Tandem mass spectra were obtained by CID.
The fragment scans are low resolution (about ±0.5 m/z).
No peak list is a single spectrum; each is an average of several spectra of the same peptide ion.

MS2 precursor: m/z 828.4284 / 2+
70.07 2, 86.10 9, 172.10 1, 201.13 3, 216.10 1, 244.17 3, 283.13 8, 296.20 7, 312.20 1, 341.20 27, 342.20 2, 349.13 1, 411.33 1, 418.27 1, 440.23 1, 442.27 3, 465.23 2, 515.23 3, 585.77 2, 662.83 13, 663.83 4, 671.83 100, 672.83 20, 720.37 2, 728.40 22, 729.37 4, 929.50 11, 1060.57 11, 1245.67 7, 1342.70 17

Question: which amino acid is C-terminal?
K, that is, lysine.

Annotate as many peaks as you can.
70.07 → immonium P
201.13 → b2
244.17 → y2
296.20 → b3-H2O
341.20 → y3
411.33 → b4
442.27 → y4
465.23 → y9++
585.77 → y11-H2O++
662.83 → y13-H2O++
671.83 → y13++
728.40 → y14++
929.50 → y9
1060.57 → y10
1245.67 → y12
1342.70 → y13

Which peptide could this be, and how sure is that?
ISLPGQMTGTPMTPPK
Confidence: almost certain, 99%

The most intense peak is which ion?
Peak m/z 671.83 -> y13++: the last 13 residues (PGQMTGTPMTPPK), charge 2+.

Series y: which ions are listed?
y2, y3, y4, y9, y10, y12, y13 and y14.